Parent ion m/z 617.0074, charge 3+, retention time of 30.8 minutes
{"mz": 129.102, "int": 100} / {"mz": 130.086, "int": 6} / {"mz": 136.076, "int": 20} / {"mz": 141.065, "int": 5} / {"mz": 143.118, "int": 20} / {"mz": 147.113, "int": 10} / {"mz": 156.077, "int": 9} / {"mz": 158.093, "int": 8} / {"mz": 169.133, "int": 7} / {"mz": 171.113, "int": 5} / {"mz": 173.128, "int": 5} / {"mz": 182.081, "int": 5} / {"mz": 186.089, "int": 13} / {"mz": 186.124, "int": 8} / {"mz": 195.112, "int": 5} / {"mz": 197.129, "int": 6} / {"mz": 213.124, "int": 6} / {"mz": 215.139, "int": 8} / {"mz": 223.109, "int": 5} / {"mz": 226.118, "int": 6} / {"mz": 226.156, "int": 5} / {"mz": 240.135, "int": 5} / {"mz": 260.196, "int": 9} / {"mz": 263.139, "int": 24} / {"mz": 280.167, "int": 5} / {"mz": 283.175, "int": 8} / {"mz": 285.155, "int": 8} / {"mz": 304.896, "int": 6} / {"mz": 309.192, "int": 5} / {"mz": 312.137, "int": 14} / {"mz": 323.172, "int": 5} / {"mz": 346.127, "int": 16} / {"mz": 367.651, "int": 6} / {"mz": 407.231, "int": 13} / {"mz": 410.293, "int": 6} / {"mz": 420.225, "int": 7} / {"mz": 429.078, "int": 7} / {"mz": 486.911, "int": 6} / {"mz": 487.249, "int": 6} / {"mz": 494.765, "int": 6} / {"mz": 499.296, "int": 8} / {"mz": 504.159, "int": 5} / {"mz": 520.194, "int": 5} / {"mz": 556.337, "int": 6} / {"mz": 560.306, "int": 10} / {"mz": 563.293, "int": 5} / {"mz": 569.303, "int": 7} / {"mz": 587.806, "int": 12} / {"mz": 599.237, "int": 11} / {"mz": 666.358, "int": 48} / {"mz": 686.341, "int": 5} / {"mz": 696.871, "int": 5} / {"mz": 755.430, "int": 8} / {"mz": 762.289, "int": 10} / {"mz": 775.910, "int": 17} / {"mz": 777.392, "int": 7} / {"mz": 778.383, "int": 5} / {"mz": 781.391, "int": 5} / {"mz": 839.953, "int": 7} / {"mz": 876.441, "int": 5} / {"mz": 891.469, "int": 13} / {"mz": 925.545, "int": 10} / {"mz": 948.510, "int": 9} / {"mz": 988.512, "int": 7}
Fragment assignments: 129.10 = y1-H2O; 143.12 = a2; 775.91 = y15(2+); 147.11 = y1; 925.55 = y9; 560.31 = y16(3+); 260.20 = y2; 839.95 = y16(2+); 130.09 = y1-NH3; 696.87 = y13(2+); 171.11 = b2
Sequences that fit:
1) GLKSASWGHGIASHSLIK [probable]
Matched intensity: 30%
Bond coverage: 6 of 17
Protein match: Uncharacterized protein (HERILL_LOCUS8358, A0A7R8URQ8)
Species: Hermetia illucens
Order not shown by the fragments: G1-L2, S4-A5, S6-H9, G10-L16

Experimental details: The sample comes from Hermetia illucens. Conditions of this sample: material: whole larvae; time: fifth-instar larvae, 24 h after challenge; treatment: untreated control; extract: 8 M urea lysate, ultrafiltration filtrate (peptides). No enzymatic digestion preceded the measurement of these peptides. The spectra come from Q Exactive HF-X, and fragmentation was by HCD.